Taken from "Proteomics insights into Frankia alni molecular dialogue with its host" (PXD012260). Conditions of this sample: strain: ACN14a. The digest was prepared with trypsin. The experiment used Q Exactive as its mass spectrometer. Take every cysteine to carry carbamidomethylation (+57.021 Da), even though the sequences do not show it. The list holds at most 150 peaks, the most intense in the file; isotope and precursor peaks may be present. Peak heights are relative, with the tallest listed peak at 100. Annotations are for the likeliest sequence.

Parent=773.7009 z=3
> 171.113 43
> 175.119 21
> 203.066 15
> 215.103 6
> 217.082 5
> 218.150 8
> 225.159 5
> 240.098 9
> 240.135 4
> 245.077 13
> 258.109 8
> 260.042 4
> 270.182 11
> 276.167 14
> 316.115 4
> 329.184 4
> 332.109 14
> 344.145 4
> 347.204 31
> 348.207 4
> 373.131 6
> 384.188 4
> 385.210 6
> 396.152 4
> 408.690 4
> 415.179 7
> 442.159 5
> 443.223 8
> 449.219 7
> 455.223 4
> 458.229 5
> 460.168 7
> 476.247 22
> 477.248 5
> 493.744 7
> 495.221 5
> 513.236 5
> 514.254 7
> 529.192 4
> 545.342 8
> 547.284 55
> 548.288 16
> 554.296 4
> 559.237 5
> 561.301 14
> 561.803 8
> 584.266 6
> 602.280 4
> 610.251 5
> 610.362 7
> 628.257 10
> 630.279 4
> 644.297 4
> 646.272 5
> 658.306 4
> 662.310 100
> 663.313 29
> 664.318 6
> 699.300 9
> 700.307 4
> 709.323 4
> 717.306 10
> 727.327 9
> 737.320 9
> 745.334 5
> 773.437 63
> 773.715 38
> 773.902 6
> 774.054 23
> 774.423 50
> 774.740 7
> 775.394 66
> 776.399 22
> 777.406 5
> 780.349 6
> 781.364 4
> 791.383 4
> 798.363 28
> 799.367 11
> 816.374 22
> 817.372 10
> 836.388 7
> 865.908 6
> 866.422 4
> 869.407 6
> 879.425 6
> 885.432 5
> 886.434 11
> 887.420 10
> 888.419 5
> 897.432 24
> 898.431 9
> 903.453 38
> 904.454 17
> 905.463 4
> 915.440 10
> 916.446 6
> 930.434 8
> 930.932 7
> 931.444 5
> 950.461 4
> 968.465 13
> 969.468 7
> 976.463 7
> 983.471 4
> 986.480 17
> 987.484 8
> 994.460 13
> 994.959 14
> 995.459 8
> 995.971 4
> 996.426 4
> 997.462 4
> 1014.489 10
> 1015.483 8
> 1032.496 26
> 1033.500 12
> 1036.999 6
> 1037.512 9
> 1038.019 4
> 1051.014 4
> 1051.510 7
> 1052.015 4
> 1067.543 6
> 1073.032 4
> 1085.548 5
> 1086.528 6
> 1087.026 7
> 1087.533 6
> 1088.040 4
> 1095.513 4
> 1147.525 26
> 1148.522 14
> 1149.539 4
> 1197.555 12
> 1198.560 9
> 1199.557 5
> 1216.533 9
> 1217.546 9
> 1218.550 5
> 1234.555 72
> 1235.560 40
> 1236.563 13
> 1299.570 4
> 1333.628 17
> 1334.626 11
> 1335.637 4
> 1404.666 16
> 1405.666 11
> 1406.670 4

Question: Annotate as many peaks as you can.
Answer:
- 175.119: y1 +R
- 276.167: y2 +T
- 347.204: y3 +A
- 476.247: y4 +E
- 547.284: y5 +A
- 662.310: y6 +D
- 775.394: y7 +L
- 903.453: y8 +Q
- 1032.496: y9 +E
- 1147.525: y10 +D
- 1234.555: y11 +S
- 1333.628: y12 +V
- 1404.666: y13 +A
- 171.113: b2 +AV
- 270.182: b3 +V
- 385.210: b4 +D
- 514.254: b5 +E
- 658.306: b7 +GS
- 816.374: b9 +GT
- 915.440: b10 +V
- 986.480: b11 +A
- 1085.548: b12 +V
- 644.297: y6-H2O
- 886.434: y8-NH3
- 443.223: y8-H2O^2+
- 1014.489: y9-H2O
- 865.908: y17-H2O^2+
- 798.363: b9-H2O
- 897.432: b10-H2O
- 968.465: b11-H2O
- 1067.543: b12-H2O
- 203.066: int(SD)
- 215.103: int(VD)
- 217.082: int(DE-CO)
- 240.098: int(EQ-H2O)
- 245.077: int(DE)
- 258.109: int(EQ)
- 316.115: int(DAE)
- 329.184: int(GTVA)
- 332.109: int(SDE)
- 344.145: int(VDE)
- 460.168: int(SDEQ)
- 348.207: y3 isotope
- 477.248: y4 isotope
- 548.288: y5 isotope
- 663.313: y6 isotope
- 664.318: y6 2nd isotope
- 776.399: y7 isotope
- 777.406: y7 2nd isotope
- 799.367: b9-H2O isotope
- 817.372: b9 isotope
- 898.431: b10-H2O isotope
- 904.454: y8 isotope
- 905.463: y8 2nd isotope
- 916.446: b10 isotope
- 969.468: b11-H2O isotope
- 987.484: b11 isotope
- 1015.483: y9-H2O isotope
- 1033.500: y9 isotope
- 1148.522: y10 isotope
- 1235.560: y11 isotope
- 1236.563: y11 2nd isotope
- 1334.626: y12 isotope
- 1335.637: y12 2nd isotope
- 1405.666: y13 isotope
- 1406.670: y13 2nd isotope

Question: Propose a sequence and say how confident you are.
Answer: AVVDEGSGTVAVSDEQLDAEATR
Posterior probability: 99%

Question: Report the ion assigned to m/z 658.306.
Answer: m/z 658.306 represents b7, namely the first 7 residues (AVVDEGS), charge 1+.